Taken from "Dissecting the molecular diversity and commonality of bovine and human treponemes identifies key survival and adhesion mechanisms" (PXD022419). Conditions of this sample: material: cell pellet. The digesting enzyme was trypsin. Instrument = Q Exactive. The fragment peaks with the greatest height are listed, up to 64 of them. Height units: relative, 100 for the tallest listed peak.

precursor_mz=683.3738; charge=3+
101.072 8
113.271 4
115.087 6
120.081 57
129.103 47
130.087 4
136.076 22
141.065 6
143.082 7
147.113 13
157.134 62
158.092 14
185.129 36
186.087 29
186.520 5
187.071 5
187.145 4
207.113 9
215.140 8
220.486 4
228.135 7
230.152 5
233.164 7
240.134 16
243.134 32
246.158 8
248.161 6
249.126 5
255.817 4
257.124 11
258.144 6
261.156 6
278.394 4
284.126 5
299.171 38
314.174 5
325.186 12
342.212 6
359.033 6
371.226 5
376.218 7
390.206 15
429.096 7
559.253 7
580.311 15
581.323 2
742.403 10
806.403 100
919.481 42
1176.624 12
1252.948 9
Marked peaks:
147.113  y1 +K
248.161  y2 +T
376.218  y3 +Q
580.311  y5 +GF
806.403  y7 +PE
919.481  y8 +L
1176.624  y10 +EK
185.129  b2 +LA
299.171  b3 +N
129.103  y1-H2O
130.087  y1-NH3
230.152  y2-H2O
157.134  a2
158.092  int AN-CO
186.087  int AN
187.071  int EG
215.140  int LE-CO
240.134  int EK-H2O
243.134  int LE
257.124  int ANA
258.144  int EK
284.126  int PEG
371.226  int IEK
559.253  int PEGFQ
101.072  imm. Q
120.081  imm. F
Candidates: {"LANALEFIEKLPEGFQTK": "almost certain, 99%"}
Modifications: none; Monoisotopic mass: 2047.0990 Da; Bonds covered: 9 of 17; Measured neutral mass: 2047.100 Da